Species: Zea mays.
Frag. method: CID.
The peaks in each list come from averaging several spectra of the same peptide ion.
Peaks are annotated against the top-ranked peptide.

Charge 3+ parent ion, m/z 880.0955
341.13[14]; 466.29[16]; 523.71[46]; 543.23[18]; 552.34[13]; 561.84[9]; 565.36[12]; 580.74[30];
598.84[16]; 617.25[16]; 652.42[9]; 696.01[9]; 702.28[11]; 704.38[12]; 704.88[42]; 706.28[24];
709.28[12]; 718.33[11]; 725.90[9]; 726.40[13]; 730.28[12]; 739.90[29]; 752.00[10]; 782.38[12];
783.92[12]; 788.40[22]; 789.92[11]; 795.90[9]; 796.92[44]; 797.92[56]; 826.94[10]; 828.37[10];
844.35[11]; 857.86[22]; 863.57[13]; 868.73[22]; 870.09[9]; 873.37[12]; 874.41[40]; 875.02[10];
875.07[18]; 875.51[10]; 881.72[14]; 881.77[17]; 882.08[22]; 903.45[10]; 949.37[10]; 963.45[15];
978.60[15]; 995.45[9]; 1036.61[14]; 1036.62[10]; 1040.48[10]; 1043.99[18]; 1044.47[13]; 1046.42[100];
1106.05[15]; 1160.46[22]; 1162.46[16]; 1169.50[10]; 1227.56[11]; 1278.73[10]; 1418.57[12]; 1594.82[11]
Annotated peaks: 543.23: y4; 706.28: y5 +Y; 949.37: y7 +DQ; 1046.42: y8 +P; 523.71: y8++; 1160.46: y9 +N; 580.74: y9++; 709.28: y12++ +GEA; 552.34: b6; 863.57: b9 +VVL; 978.60: b10 +D; 1278.73: b13 +GWG; 704.38: b14++ +E; 739.90: b15++ +A; 796.92: b16++ +N; 1169.50: y21-H2O++; 788.40: b16-NH3++; 874.41: parent-NH3+++; 466.29: internal PVAVV; 565.36: internal PVAVVV
Match: GKPVAVVVLDGWGEANPDQYNC(cam)IH
How sure: 90%
Mods: carbamidomethylation on C22
Elemental formula: C117H176N32O36S
Monoisotopic mass: 2637.2646 Da
Matched intensity: 44%
Backbone bonds with an ion: 11 of 23
Order taken from the database: G1-V6, V7-L9, G11-W12, D18-Q19, N21-H24